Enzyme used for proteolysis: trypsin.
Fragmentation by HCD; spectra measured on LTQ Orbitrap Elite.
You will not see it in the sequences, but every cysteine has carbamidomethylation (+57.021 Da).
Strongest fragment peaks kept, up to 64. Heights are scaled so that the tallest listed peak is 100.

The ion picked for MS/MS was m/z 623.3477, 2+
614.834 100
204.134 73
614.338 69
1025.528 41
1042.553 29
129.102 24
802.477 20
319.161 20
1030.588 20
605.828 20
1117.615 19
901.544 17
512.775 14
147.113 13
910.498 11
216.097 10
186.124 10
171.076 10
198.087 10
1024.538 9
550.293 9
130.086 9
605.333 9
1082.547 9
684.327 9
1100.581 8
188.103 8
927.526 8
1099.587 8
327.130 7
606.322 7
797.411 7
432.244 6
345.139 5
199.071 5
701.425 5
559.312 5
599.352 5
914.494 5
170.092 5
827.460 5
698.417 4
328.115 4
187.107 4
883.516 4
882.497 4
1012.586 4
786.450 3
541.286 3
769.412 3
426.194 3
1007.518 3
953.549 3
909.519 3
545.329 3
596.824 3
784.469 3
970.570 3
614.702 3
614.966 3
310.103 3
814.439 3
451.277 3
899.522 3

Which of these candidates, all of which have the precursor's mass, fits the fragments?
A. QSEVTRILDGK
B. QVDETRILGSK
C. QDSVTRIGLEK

Option A. Match counts for b and y ions: 18 for A, 5 for B and 5 for C.

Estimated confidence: 0.90
Annotation: 129.102 (y1-H2O), 130.086 (y1-NH3), 147.113 (y1), 186.124 (y2-H2O), 187.107 (y2-NH3), 188.103 (a2), 198.087 (b2-H2O), 199.071 (b2-NH3), 204.134 (y2), 216.097 (b2), 319.161 (y3), 327.130 (b3-H2O), 328.115 (b3-NH3), 345.139 (b3), 426.194 (b4-H2O), 432.244 (y4), 451.277 (y8++), 512.775 (b9-H2O++), 541.286 (b10-H2O++), 545.329 (y5), 550.293 (b10++), 559.312 (y10++), 614.338 (precursor-H2O++), 614.834 (precursor-NH3++), 684.327 (b6-NH3), 701.425 (y6), 784.469 (y7-H2O), 786.450 (a7), 797.411 (b7-NH3), 802.477 (y7), 814.439 (b7), 901.544 (y8), 909.519 (b8-H2O), 910.498 (b8-NH3), 927.526 (b8), 1012.586 (y9-H2O), 1024.538 (b9-H2O), 1025.528 (b9-NH3), 1030.588 (y9), 1042.553 (b9), 1082.547 (b10-NH3), 1117.615 (y10)